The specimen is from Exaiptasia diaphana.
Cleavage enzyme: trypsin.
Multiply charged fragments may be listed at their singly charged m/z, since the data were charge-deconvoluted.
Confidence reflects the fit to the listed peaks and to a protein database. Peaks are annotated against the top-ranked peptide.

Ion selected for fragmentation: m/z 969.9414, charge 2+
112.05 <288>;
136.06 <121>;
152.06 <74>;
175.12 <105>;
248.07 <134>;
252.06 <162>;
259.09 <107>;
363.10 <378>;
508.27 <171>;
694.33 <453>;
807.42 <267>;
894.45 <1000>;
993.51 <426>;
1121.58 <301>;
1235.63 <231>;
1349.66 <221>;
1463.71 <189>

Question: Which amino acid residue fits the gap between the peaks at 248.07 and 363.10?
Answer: The peaks are 115.03 apart, matching aspartate (D) with residue mass 115.03.

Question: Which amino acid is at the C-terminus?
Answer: Arginine (R)

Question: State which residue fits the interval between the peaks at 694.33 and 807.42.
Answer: Measured gap 113.09 versus residue mass 113.08: a match to leucine or isoleucine (L/I).

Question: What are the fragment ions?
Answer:
ion	m/z
y(1)+	175.12
b(2)+	248.07
b(3)+	363.10
y(3)+	508.27
y(5)+	694.33
y(6)+	807.42
y(7)+	894.45
y(8)+	993.51
y(10)+	1121.58
y(11)+	1235.63
y(12)+	1349.66
y(13)+	1463.71

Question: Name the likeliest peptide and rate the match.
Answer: SC[Carbamidomethyl]DLNNNGAVSLGEWFR
Estimated probability: 0.99

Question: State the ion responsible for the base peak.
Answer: m/z 894.45 is assigned as y(7)+, that is, the last 7 residues (SLGEWFR), charge 1+.

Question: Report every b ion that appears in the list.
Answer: b2 and b3.

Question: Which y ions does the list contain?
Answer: y1, y3, y5, y6, y7, y8, y10, y11, y12 and y13.